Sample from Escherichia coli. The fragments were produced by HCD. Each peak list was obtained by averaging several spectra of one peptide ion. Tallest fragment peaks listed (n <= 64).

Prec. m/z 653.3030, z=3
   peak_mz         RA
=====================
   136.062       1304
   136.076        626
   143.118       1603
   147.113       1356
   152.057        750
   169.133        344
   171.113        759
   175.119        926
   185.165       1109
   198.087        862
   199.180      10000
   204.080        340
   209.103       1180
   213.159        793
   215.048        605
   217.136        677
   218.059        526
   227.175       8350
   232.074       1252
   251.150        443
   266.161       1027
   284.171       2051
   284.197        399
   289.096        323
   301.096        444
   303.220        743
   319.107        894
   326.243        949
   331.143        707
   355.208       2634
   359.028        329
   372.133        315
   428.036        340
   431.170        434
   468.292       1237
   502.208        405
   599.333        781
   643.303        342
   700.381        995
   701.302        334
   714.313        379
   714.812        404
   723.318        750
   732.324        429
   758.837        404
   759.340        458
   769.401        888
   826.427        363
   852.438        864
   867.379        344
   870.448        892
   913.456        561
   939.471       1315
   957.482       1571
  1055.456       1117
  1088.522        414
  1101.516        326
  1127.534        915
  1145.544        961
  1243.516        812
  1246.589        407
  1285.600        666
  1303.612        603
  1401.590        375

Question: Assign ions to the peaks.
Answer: VA-CO internal 143.118, y1+ 147.113, VA internal 171.113, LV-CO internal 185.165, a2+ 199.180, AC(cam)-CO internal 204.080, AH internal 209.103, LV internal 213.159, C(cam)G internal 218.059, b2+ 227.175, AC(cam) internal 232.074, y2-H2O+ 266.161, y2+ 284.171, LVA internal 284.197, AC(cam)G internal 289.096, C(cam)GT-H2O internal 301.096, C(cam)GT internal 319.107, b3+ 326.243, VAC(cam) internal 331.143, y3+ 355.208, y4+ 468.292, y5+ 599.333, y6+ 700.381, y13++ 701.302, y14-H3PO4++ 732.324, y7-H3PO4+ 769.401, y7+ 867.379, y8-H3PO4+ 870.448, y9-H3PO4+ 957.482, y9+ 1055.456, y10-H3PO4+ 1088.522, y11-H3PO4+ 1145.544, y11+ 1243.516, y12-H3PO4+ 1246.589, y13-H3PO4+ 1303.612, y13+ 1401.590

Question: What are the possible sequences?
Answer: ILVAC(cam)GTGMSTS(ph)TMIAHK (confidence 90%)